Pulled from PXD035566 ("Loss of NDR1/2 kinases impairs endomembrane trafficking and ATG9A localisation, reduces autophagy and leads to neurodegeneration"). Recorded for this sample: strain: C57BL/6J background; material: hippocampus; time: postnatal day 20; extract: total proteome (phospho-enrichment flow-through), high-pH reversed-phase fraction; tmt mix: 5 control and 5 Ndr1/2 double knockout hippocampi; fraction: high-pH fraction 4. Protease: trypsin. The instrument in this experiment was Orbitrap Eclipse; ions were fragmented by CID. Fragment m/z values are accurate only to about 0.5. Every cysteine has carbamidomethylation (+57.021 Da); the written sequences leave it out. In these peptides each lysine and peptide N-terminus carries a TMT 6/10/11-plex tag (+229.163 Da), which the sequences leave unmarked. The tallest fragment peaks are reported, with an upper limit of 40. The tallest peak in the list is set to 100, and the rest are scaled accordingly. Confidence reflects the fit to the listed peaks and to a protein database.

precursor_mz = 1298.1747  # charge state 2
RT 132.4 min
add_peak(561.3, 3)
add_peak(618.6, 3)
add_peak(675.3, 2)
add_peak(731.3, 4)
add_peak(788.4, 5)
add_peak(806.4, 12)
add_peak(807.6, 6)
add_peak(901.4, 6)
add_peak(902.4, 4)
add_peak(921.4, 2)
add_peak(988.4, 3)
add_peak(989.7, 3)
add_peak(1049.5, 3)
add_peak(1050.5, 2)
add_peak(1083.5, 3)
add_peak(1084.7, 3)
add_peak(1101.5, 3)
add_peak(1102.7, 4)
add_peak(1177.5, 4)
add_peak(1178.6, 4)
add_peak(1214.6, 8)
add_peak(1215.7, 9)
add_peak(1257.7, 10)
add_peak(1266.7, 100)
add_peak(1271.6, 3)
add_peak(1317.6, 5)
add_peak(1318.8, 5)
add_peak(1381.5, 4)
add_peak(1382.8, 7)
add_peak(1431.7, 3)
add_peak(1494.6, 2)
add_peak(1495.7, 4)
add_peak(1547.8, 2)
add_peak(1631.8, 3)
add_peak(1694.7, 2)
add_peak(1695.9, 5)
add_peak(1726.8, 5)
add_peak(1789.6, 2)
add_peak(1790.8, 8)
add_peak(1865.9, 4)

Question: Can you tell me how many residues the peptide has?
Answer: Number of residues: 22.

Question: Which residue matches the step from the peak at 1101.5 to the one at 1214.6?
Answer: Peak-to-peak difference 113.1; matches leucine or isoleucine (L/I), residue mass 113.1.

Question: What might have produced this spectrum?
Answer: DSEGLGISIIGM[+15.9949]GAGADMGLEK
Certainty: 0.99

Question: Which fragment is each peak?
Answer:
- b3, 561.3
- y4, 675.3
- b5, 731.3
- y5, 806.4
- b7, 901.4
- b7 13C, 902.4
- y6, 921.4
- b8, 988.4
- y18^2, 989.7
- y8, 1049.5
- y8 13C, 1050.5
- b9-H2O, 1083.5
- b9, 1101.5
- y10, 1177.5
- b10, 1214.6
- b11, 1271.6
- y12, 1381.5
- y13, 1494.6
- y15, 1694.7
- y16-NH3, 1790.8

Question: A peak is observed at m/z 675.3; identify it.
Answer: The peak at m/z 675.3 is y4: the last 4 residues (GLEK), charge 1+.